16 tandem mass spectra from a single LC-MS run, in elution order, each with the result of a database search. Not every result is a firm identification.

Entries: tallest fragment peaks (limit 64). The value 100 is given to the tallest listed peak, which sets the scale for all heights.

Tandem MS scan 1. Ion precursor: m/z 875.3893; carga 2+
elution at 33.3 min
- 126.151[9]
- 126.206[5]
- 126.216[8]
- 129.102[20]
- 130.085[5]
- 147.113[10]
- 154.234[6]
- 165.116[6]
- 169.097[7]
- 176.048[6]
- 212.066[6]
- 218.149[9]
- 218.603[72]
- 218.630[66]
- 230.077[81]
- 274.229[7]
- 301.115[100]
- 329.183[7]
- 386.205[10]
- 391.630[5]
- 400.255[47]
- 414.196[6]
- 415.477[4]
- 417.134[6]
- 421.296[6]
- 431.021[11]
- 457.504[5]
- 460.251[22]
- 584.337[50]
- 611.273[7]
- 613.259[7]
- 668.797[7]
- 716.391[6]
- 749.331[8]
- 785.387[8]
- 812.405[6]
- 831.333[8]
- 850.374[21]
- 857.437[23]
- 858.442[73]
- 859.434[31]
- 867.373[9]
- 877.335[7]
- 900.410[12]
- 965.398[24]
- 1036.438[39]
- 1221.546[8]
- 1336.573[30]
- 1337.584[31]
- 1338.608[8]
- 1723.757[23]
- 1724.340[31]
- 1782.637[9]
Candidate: DNAIDK[+57.0215]ADTC[+57.0215]ENQAK
ID confidence: 0.75
Fragment annotation: 129.102 (y1-H2O); 130.085 (y1-NH3); 147.113 (y1); 212.066 (b2-H2O); 218.149 (y2); 230.077 (b2); 301.115 (b3); 329.183 (y3-NH3); 386.205 (a4); 414.196 (b4); 460.251 (y4); 611.273 (y10++); 668.797 (y11++); 749.331 (y6); 785.387 (b7); 850.374 (y7); 900.410 (b8); 965.398 (y8); 1036.438 (y9); 1221.546 (y10); 1336.573 (y11); 1337.584 (y11 isotope)

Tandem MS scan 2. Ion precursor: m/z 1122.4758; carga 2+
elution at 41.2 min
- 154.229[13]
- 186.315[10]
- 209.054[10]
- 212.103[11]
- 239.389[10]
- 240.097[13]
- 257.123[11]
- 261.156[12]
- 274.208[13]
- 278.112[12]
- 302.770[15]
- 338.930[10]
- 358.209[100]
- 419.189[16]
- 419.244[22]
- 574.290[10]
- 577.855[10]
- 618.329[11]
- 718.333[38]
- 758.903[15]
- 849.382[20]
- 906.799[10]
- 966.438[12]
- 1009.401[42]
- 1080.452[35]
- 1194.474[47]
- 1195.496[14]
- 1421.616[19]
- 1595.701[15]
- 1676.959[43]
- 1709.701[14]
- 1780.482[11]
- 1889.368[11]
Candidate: YNQQNSSNLNAC[+57.0215]MGSTDPNK at M+1
ID confidence: 0.90
Monoisotopic mass: 2241.9379 Da; Matched intensity: 59%
Fragment annotation: 212.103 (internal PN); 257.123 (internal QQ); 261.156 (y2); 278.112 (b2); 358.209 (y3); 574.290 (y5); 718.333 (y7); 849.382 (y8); 1009.401 (y9); 1080.452 (y10); 1194.474 (y11); 1421.616 (y13); 1595.701 (y15); 1709.701 (y16)

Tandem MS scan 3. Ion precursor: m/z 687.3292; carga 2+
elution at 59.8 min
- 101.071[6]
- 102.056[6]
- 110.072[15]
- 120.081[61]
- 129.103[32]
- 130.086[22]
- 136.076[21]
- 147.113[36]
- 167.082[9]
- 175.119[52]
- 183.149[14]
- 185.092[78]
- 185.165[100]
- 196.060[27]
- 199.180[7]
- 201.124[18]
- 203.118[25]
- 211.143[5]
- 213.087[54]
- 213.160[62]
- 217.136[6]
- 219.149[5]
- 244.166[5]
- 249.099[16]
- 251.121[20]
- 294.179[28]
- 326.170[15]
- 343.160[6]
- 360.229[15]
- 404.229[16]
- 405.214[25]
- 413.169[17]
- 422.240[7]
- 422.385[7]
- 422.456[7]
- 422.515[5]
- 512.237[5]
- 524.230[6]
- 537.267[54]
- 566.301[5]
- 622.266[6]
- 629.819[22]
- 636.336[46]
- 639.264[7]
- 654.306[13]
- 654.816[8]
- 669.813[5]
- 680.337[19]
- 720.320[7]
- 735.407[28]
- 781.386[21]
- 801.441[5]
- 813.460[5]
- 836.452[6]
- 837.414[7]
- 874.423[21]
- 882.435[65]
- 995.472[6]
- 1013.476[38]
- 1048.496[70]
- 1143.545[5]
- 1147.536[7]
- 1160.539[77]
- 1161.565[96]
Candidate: DPLN[-17.0265]DTVVDQFK
ID confidence: 0.40
Fragment annotation: 101.071 (immonium Q); 120.081 (immonium F); 129.103 (y1-H2O); 130.086 (y1-NH3); 147.113 (y1); 183.149 (internal PL-CO); 185.092 (a2); 201.124 (internal TV); 211.143 (internal PL); 213.087 (b2); 294.179 (y2); 326.170 (b3); 343.160 (internal VDQ); 404.229 (y3-H2O); 405.214 (y3-NH3); 413.169 (internal N[-17.0265]DTV); 422.240 (y3); 537.267 (y4); 629.819 (y11++); 636.336 (y5); 639.264 (b6); 720.320 (b7-H2O); 735.407 (y6); 836.452 (y7); 1048.496 (y9)

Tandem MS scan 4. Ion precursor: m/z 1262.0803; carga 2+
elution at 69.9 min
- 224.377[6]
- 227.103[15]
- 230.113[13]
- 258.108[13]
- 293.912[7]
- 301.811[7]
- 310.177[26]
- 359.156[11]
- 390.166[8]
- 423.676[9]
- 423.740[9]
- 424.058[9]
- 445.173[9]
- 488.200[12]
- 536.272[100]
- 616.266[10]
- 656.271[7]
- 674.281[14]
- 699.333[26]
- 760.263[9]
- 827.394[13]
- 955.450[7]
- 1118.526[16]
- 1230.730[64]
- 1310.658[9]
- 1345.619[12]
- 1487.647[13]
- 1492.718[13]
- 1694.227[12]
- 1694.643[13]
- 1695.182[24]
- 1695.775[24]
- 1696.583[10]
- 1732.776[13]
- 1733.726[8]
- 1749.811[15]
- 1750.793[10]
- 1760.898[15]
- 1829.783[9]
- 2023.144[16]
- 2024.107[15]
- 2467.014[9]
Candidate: TQEEWVQEFNLYQQYPEYK at M+1
ID confidence: 0.99
Monoisotopic mass: 2521.1438 Da; Matched intensity: 54%
Fragment annotation: 227.103 (internal PE); 230.113 (b2); 258.108 (internal QE); 310.177 (y2); 359.156 (b3); 390.166 (internal YPE); 445.173 (internal EEW); 488.200 (b4); 536.272 (y4); 656.271 (b5-H2O); 674.281 (b5); 699.333 (y5); 827.394 (y6); 955.450 (y7); 1118.526 (y8); 1492.718 (y11); 1695.775 (b13); 1732.776 (y13-NH3); 1749.811 (y13)

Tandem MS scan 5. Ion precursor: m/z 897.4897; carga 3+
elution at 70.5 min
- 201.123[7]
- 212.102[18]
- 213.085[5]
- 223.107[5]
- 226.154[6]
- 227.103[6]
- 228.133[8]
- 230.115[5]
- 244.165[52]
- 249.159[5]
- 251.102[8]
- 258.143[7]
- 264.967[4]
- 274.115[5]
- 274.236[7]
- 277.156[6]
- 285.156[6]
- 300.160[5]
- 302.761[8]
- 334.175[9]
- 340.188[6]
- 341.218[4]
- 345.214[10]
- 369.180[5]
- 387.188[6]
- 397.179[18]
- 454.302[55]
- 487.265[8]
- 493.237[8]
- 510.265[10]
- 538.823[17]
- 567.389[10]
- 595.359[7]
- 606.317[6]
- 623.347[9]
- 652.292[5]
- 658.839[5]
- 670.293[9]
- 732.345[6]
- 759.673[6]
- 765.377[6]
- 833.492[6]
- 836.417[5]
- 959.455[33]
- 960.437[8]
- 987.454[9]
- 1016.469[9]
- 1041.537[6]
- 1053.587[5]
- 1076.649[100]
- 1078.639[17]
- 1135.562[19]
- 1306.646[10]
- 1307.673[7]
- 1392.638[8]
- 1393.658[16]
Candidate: SLGAETELADVGQQTLPNGQIIPLPK at M+1
ID confidence: 0.90
Monoisotopic mass: 2688.4334 Da; Matched intensity: 52%
Fragment annotation: 201.123 (b2); 212.102 (internal PN); 226.154 (y2-H2O); 230.115 (internal QT); 244.165 (y2); 258.143 (b3); 285.156 (internal VGQ); 397.179 (internal PNGQ); 454.302 (y4); 510.265 (internal PNGQI); 538.823 (y10++); 567.389 (y5); 595.359 (y11++); 623.347 (internal PNGQII); 670.293 (b7-H2O); 987.454 (b10); 1076.649 (y10)

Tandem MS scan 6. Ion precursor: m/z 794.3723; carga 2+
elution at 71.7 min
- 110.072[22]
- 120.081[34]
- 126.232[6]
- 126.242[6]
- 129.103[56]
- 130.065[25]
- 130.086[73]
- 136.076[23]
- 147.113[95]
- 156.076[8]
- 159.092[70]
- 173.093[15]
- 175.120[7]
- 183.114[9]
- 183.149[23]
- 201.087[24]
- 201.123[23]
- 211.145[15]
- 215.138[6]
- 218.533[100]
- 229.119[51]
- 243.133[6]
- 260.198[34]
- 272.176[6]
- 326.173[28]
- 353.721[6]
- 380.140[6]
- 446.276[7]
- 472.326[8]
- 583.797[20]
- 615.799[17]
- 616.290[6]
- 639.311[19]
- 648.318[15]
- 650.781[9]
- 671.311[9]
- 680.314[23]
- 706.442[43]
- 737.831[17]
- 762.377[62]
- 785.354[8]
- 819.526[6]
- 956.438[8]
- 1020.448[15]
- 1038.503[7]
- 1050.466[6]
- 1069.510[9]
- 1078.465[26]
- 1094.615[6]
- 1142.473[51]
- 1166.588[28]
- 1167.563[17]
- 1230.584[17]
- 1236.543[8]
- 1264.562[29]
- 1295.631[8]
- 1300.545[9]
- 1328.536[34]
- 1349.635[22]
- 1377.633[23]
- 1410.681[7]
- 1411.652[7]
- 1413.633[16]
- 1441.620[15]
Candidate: IDEPLM[+15.9949]FEEWIK with a sodium ion in place of a proton (+21.982 Da); the site is not settled
ID confidence: 0.90
Fragment annotation: 120.081 (immonium F); 129.103 (y1-H2O); 130.086 (y1-NH3); 147.113 (y1); 159.092 (immonium W); 183.149 (internal PL-CO); 201.123 (a2); 211.145 (internal PL); 229.119 (b2); 260.198 (y2); 446.276 (y3); 583.797 (y9-CH4SO++); 615.799 (y9++); 648.318 (y10-CH4SO++); 671.311 (y10-H2O++); 680.314 (y10++); 737.831 (y11++); 762.377 (prec-CH4SO++); 785.354 (prec-H2O++); 1020.448 (y7); 1078.465 (b9-CH4SO); 1142.473 (b9); 1166.588 (y9-CH4SO); 1230.584 (y9); 1295.631 (y10-CH4SO); 1328.536 (b10); 1377.633 (b11-CH4SO); 1413.633 (a11); 1441.620 (b11)

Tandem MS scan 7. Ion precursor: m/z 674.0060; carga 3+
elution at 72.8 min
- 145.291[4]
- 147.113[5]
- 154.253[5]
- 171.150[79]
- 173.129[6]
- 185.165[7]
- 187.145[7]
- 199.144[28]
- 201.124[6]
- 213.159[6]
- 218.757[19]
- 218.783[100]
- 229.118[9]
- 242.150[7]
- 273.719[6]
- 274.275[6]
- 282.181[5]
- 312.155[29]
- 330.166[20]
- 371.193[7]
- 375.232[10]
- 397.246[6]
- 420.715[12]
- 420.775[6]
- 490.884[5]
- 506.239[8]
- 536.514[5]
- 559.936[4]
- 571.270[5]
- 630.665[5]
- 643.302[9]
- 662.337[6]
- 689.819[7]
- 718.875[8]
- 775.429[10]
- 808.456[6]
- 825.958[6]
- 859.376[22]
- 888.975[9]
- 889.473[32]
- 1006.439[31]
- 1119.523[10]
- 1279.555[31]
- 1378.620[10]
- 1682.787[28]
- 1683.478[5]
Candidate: VVLDTIVC[+57.0215]LFSEHC[+57.0215]AQK at M+1
ID confidence: 0.99
Monoisotopic mass: 2017.9965 Da; Matched intensity: 44%
Fragment annotation: 147.113 (y1); 171.150 (a2); 199.144 (b2); 312.155 (internal LDT-H2O); 330.166 (internal LDT); 506.239 (y4); 643.302 (y5); 689.819 (y11++); 859.376 (y7); 1006.439 (y8); 1119.523 (y9); 1279.555 (y10); 1378.620 (y11)

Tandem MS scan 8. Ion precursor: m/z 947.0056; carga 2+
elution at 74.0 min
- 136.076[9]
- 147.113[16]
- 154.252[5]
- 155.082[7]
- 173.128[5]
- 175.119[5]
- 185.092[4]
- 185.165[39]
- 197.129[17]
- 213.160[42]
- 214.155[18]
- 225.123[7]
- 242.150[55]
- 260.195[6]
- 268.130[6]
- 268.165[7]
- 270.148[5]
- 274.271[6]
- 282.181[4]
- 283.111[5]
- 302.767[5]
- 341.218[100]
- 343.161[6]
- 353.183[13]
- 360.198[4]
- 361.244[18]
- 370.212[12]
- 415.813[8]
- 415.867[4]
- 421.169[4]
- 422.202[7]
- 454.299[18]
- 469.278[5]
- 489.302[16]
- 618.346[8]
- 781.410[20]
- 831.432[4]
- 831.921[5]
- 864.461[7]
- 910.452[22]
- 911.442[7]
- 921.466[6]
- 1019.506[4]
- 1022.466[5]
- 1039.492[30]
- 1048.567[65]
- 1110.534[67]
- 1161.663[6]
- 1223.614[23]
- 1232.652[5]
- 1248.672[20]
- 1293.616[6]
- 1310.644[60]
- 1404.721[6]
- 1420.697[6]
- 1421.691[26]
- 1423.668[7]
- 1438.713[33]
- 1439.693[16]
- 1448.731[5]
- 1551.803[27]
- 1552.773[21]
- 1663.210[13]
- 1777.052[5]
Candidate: VLQLQSLAEEYEQTLK at M+1
ID confidence: 0.99
Monoisotopic mass: 1890.9939 Da; Matched intensity: 67%
Fragment annotation: 136.076 (immonium Y); 147.113 (y1); 185.165 (a2); 213.160 (b2); 214.155 (internal LQ-CO); 242.150 (internal LQ); 260.195 (y2); 341.218 (b3); 361.244 (y3); 421.169 (internal YEQ); 454.299 (b4); 489.302 (y4); 618.346 (y5); 781.410 (y6); 831.432 (y14-H2O++); 831.921 (y14-NH3++); 910.452 (y7); 1022.466 (y8-NH3); 1039.492 (y8); 1110.534 (y9); 1223.614 (y10); 1293.616 (y11-NH3); 1310.644 (y11); 1420.697 (y12-H2O); 1421.691 (y12-NH3); 1438.713 (y12); 1551.803 (y13)

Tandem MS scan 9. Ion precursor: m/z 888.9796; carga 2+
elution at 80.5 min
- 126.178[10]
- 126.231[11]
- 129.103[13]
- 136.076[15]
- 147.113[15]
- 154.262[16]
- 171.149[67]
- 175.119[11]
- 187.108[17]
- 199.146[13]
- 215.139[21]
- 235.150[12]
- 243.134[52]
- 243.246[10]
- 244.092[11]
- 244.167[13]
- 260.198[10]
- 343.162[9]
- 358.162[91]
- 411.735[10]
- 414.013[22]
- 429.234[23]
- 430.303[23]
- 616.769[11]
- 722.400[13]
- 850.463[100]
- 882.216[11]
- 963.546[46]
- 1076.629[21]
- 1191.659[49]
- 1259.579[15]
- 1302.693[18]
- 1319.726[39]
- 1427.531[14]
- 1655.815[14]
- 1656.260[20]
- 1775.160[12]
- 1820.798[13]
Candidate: IEDVQDLLGAYEGILK at M+1
ID confidence: 0.99
Monoisotopic mass: 1774.9353 Da; Matched intensity: 61%
Fragment annotation: 129.103 (y1-H2O); 136.076 (immonium Y); 147.113 (y1); 215.139 (a2); 243.134 (b2); 244.092 (internal QD); 260.198 (y2); 343.162 (internal DVQ); 358.162 (b3); 430.303 (y4); 722.400 (y6); 850.463 (y8); 963.546 (y9); 1076.629 (y10); 1191.659 (y11); 1302.693 (y12-NH3); 1319.726 (y12)

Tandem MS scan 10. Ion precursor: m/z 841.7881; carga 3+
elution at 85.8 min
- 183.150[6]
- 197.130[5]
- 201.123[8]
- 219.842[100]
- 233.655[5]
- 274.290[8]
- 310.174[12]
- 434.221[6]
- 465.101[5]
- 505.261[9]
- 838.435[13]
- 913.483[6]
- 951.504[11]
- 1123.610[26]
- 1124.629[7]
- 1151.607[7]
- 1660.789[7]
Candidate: VTLPLTVEEYQVAQLFSVAEASK at M+1
ID confidence: 0.60
Fragment annotation: 201.123 (b2); 434.221 (y4); 505.261 (y5); 838.435 (y8); 951.504 (y9)

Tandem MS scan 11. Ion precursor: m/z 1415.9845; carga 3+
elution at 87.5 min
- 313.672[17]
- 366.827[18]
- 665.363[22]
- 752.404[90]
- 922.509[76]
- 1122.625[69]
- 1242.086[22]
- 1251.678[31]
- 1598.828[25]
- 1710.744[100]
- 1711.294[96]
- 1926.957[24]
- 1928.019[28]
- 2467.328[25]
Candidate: NNFNMM[+15.9949]SNDYNNSSNYNLYGLSASFLESLGISGPLHNK at M+3
ID confidence: 0.25
Also possible: NNFNM[+15.9949]MSNDYNNSSNYNLYGLSASFLESLGISGPLHNK at M+3 (prob. 0.25)
Fragment annotation, assuming the first: 665.363 (y6); 752.404 (y7); 922.509 (y9); 1122.625 (y11); 1251.678 (y12); 1598.828 (y15)

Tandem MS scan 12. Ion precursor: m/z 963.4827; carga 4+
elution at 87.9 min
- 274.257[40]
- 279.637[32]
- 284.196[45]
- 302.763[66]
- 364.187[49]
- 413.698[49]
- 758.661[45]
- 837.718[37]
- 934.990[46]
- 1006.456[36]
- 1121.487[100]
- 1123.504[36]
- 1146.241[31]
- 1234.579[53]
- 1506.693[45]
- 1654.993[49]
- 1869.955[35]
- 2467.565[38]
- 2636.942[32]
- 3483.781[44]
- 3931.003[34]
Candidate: LGILEQALPLSEHFADSHQGLTAWLDDMEQQISR at M+2
ID confidence: 0.55
Fragment annotation: 284.196 (b3); 1006.456 (y8); 1121.487 (y9); 1234.579 (y10)

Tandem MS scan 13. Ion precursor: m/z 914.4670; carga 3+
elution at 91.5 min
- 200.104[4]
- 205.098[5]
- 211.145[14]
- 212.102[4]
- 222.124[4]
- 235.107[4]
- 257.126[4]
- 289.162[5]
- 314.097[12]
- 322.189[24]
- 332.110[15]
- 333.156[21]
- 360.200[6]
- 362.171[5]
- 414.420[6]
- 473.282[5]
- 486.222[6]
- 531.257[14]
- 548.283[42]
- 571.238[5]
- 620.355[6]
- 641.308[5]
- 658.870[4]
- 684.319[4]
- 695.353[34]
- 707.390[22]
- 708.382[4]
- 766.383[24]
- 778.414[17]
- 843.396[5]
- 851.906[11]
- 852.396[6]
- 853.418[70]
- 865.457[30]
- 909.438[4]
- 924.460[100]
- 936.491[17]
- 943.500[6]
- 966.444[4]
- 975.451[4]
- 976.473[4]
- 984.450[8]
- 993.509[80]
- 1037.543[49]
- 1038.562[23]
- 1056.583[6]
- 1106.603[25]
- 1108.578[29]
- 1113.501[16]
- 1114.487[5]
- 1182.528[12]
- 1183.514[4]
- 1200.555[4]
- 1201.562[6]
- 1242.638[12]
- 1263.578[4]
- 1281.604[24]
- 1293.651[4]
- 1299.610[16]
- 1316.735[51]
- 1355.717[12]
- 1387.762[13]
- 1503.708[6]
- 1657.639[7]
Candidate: DDTLSGLGYAFN[+0.9840]VAPLLGASASFIANR
ID confidence: 0.65
Also possible: DDTLSGLGYAFNVAPLLGASASFIANR at M+1 (prob. 0.25)
Fragment annotation, assuming the first: 289.162 (y2); 314.097 (b3-H2O); 332.110 (b3); 360.200 (y3); 362.171 (internal FN[+0.9840]V); 473.282 (y4); 571.238 (b6-H2O); 620.355 (y5); 658.870 (y13++); 684.319 (b7-H2O); 707.390 (y6); 778.414 (y7); 865.457 (y8); 936.491 (y9); 975.451 (b10-H2O); 976.473 (y10-NH3); 993.509 (y10); 1106.603 (y11); 1316.735 (y13); 1387.762 (y14)

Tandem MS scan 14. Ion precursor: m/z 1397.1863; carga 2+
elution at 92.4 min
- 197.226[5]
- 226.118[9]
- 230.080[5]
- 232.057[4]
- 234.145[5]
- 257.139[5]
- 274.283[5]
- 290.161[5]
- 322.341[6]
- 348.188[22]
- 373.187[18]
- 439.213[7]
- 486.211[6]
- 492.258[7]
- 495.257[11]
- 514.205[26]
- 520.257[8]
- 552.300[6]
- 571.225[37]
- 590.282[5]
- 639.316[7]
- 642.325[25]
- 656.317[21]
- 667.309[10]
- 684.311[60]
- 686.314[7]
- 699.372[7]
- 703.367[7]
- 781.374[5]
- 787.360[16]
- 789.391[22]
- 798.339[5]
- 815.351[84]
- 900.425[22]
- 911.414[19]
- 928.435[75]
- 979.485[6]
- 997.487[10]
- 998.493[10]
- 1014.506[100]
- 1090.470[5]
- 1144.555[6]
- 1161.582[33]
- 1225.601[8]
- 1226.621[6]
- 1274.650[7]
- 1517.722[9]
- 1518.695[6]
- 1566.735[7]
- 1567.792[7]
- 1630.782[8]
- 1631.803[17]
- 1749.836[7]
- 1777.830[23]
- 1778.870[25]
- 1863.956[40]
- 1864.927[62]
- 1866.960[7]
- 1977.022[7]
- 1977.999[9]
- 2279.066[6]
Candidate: NDFHGLMLPSIYEIFPQFFFNSK at M+2
ID confidence: 0.99
Monoisotopic mass: 2790.3516 Da; Matched intensity: 75%
Fragment annotation: 226.118 (internal PQ); 230.080 (b2); 234.145 (y2); 348.188 (y3); 373.187 (internal FPQ); 439.213 (internal HGLM); 486.211 (a4); 495.257 (y4); 514.205 (b4); 520.257 (internal FPQF); 571.225 (b5); 590.282 (internal PSIYE); 642.325 (y5); 656.317 (a6); 684.311 (b6); 686.314 (b12-NH3++); 703.367 (internal PSIYEI); 787.360 (a7); 789.391 (y6); 815.351 (b7); 900.425 (y7-NH3); 911.414 (b8-NH3); 928.435 (b8); 997.487 (y8-NH3); 998.493 (y8-NH3 isotope); 1014.506 (y8); 1144.555 (y9-NH3); 1161.582 (y9); 1225.601 (b11); 1274.650 (y10); 1517.722 (b13); 1630.782 (b14); 1749.836 (y14-NH3); 1863.956 (y15); 1977.022 (y16); 2279.066 (b19-H2O)

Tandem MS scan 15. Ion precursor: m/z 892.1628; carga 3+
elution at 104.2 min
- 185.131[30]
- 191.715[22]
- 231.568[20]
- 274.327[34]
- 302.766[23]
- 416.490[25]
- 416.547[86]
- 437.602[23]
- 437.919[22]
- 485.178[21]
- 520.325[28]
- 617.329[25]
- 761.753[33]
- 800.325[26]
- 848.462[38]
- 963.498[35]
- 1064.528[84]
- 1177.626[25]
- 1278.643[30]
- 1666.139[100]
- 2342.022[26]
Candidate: ALPGFLGSLVQGVGVTLTDVNDVVFR at M+1
ID confidence: 0.90
Monoisotopic mass: 2672.4538 Da; Matched intensity: 39%
Fragment annotation: 185.131 (b2); 520.325 (y4); 617.329 (y5-H2O); 848.462 (y7); 963.498 (y8); 1064.528 (y9); 1177.626 (y10); 1278.643 (y11)

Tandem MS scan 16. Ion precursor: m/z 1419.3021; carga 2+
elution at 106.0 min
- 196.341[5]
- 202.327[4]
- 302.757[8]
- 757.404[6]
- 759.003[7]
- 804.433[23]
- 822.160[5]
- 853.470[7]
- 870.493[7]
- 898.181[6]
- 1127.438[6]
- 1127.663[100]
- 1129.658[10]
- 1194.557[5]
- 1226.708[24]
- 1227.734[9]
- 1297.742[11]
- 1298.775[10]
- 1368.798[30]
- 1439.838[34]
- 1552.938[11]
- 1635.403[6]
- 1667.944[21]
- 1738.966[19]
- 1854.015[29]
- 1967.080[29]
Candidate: ISLSLENIIDADIAAAVPLISMGALLGR at M+1
ID confidence: 0.90
Monoisotopic mass: 2835.5780 Da; Matched intensity: 81%
Fragment annotation: 757.404 (b7); 804.433 (y8); 853.470 (b8-NH3); 870.493 (b8); 1127.663 (y11); 1226.708 (y12); 1297.742 (y13); 1368.798 (y14); 1439.838 (y15); 1552.938 (y16); 1667.944 (y17); 1738.966 (y18); 1854.015 (y19); 1967.080 (y20)

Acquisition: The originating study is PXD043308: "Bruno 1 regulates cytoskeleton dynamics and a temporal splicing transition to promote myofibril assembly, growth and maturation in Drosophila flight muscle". Taxonomy: Drosophila melanogaster. Conditions of this sample: material: flight muscle. The protein sample was treated with trypsin for digestion. Measured on Q Exactive HF (HCD).